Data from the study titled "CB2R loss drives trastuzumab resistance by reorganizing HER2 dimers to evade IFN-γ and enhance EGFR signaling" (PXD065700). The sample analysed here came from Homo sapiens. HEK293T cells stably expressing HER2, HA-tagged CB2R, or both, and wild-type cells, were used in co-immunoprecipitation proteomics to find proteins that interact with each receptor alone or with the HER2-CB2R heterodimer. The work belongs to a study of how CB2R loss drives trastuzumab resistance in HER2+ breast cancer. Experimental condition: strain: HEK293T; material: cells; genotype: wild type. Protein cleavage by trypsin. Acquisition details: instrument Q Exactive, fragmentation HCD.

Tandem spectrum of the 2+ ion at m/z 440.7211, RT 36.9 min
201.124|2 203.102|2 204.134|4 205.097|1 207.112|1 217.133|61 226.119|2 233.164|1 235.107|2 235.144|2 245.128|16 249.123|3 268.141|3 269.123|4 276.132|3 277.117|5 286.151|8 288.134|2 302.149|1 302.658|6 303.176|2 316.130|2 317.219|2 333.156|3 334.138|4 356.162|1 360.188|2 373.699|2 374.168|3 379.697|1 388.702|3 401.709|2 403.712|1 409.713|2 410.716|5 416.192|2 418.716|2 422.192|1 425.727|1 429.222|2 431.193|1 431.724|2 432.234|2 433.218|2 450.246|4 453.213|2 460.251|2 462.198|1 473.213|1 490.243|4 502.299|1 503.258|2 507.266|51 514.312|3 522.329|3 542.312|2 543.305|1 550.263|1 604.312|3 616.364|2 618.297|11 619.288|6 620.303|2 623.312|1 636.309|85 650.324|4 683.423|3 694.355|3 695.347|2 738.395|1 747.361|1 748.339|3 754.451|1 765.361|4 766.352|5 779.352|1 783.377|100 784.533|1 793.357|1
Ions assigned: {"303.176": "y2", "450.246": "y3", "507.266": "y4", "636.309": "y5", "783.377": "y6", "245.128": "b2", "374.168": "b3", "431.193": "b4", "286.151": "y2-NH3", "432.234": "y3-H2O", "433.218": "y3-NH3", "490.243": "y4-NH3", "618.297": "y5-H2O", "619.288": "y5-NH3", "765.361": "y6-H2O", "766.352": "y6-NH3", "356.162": "b3-H2O", "217.133": "a2", "205.097": "int. GF", "249.123": "int. FE-CO", "276.132": "int. FQ", "277.117": "int. FE", "316.130": "int. FEG-H2O", "333.156": "int. GFQ", "334.138": "int. FEG", "462.198": "int. EGFQ"}
Best match: PFEGFQR (99%)
Calculated monoisotopic mass: 879.4239 Da; Matched intensity: 78%; Source protein: Heterogeneous nuclear ribonucleoprotein U-like protein 1 (HNRNPUL1, Q9BUJ2); Organism: Homo sapiens; Precursor neutral mass: 879.428 Da